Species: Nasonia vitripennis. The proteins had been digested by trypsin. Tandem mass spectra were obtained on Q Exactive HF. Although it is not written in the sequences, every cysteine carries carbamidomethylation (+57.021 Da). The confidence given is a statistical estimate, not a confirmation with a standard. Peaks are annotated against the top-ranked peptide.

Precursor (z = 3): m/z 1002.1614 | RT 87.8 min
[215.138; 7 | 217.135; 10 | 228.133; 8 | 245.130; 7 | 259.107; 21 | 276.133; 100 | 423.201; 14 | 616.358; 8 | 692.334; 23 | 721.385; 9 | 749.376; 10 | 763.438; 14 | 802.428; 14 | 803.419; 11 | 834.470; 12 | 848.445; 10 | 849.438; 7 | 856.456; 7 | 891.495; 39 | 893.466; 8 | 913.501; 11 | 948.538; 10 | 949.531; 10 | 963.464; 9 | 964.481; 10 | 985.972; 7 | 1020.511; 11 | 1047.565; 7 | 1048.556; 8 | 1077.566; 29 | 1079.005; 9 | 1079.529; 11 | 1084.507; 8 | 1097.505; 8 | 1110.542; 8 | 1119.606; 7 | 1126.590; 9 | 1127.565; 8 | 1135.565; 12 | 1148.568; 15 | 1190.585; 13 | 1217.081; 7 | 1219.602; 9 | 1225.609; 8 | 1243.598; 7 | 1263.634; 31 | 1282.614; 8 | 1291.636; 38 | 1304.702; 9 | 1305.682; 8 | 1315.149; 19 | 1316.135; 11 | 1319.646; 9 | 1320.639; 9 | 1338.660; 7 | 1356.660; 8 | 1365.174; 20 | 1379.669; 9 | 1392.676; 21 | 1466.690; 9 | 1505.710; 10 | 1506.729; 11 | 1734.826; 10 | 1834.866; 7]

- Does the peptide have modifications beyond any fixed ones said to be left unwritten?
  No, none to report.

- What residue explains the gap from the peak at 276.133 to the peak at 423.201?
  The match is phenylalanine (F): gap 147.068, residue mass 147.068.

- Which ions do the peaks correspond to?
  y5 (616.358); y6 (763.438); y7 (834.470); y8 (891.495); y9 (1077.566); y11 (1263.634); y12 (1392.676); y15 (1734.826); y17^2 (985.972); y19^2 (1135.565); y22^2 (1291.636); y23^2 (1365.174); b2 (276.133); b3 (423.201); y20-H2O^2 (1190.585); y22-H2O^2 (1282.614); y23-NH3^2 (1356.660); b2-NH3 (259.107); int(NI) (228.133); int(FP) (245.130); int(PSQWLH) (749.376)

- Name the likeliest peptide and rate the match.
  FQFPSQWLHVDNIEGEWGAFNEIIK
Posterior probability: 99%
Not ruled out: none found

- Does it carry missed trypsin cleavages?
  Missed cleavages: none.

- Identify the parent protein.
  Dynein heavy chain, cytoplasmic (A0A7M7QMQ3), residues 1203 to 1227 (other genes whose proteins hold it: 5).

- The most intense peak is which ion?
  It is b2 at m/z 276.133: the first 2 residues (FQ), charge 1+.